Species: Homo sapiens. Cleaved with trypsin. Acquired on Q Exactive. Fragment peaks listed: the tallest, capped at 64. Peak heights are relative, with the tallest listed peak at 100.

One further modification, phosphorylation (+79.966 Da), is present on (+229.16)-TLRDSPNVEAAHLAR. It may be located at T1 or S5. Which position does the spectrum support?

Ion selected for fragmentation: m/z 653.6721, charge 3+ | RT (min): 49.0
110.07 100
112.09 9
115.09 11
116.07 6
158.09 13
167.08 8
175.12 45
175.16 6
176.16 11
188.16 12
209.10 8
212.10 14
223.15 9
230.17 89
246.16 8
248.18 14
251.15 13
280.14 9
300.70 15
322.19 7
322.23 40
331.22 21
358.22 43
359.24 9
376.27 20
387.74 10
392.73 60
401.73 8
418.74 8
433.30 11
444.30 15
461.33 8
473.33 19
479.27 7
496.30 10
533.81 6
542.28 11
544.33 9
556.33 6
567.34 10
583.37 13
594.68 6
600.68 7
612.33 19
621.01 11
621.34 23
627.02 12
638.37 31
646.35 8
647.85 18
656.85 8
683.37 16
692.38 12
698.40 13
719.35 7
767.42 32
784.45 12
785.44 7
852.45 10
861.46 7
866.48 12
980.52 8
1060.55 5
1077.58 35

Judged by b1 at 331.22, b4²⁺ at 358.22 and b2 at 444.30, the fit is to S5 and not to T1. The modification lies on S5, hence (+229.16)-TLRDS(+79.97)PNVEAAHLAR.

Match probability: 0.99
Ions assigned: {"110.07": "immonium H", "112.09": "immonium R-NH3", "158.09": "y1-NH3", "175.12": "y1", "209.10": "internal AH", "212.10": "internal PN", "223.15": "internal HL-CO", "230.17": "whole tag", "246.16": "y2", "251.15": "internal HL", "280.14": "internal AAH", "300.70": "b3²⁺", "322.19": "internal AHL", "331.22": "b1", "358.22": "b4²⁺", "359.24": "y3", "392.73": "b5-H3PO4²⁺", "444.30": "b2", "479.27": "y4-NH3", "496.30": "y4", "567.34": "y5", "583.37": "b3-NH3", "612.33": "b9-H3PO4²⁺", "621.01": "prec-H3PO4³⁺", "621.34": "y6-NH3", "638.37": "y6", "647.85": "b10-H3PO4²⁺", "683.37": "b11-H3PO4²⁺", "698.40": "b4-NH3", "767.42": "y7", "784.45": "b5-H3PO4", "866.48": "y8", "980.52": "y9", "1060.55": "y10-NH3", "1077.58": "y10"}